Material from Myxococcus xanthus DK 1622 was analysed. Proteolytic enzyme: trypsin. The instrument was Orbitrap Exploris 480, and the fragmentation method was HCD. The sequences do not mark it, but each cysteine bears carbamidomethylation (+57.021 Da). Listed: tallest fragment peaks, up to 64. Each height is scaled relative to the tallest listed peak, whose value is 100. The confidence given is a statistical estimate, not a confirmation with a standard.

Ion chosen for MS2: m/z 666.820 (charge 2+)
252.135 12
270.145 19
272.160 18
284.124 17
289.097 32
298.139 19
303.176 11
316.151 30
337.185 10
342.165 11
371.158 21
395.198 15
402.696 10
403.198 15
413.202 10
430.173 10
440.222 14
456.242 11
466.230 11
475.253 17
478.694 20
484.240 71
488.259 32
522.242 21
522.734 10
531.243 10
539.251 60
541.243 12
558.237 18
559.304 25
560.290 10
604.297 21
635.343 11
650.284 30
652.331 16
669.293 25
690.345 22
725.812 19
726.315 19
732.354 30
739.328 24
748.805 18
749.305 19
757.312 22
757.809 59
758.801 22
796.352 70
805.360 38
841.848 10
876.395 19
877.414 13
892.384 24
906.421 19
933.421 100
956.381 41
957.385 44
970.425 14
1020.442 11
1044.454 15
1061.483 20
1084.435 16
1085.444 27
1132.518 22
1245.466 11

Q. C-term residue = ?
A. R = arginine.

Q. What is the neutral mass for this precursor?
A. By the relation M = (m/z − 1.00728) × 2, M is 1331.625 Da.

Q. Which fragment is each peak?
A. 272.160 [b3], 303.176 [y3], 440.222 [b5-NH3], 488.259 [y5], 522.242 [y11-H2O(2+)], 522.734 [y11-NH3(2+)], 531.243 [y11(2+)], 559.304 [y6], 690.345 [y7], 757.312 [b8-NH3], 805.360 [y8], 876.395 [y9], 933.421 [y10], 1044.454 [y11-NH3], 1061.483 [y11], 1132.518 [y12]

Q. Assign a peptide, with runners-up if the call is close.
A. SLAQGADMAGQGAR
Assignment confidence: 99%
Another precursor seems to contribute: ISDPAPATCGACGAEGSM[Oxidation]TK/3 at m/z 666.28, with 316.151 [b3], 395.198 [y3], 413.202 [b4], 484.240 [b5], 539.251 [y5], 652.331 [b7], 739.328 [y7], 796.352 [y8], 956.381 [y9], 970.425 [b10], 1084.435 [y11]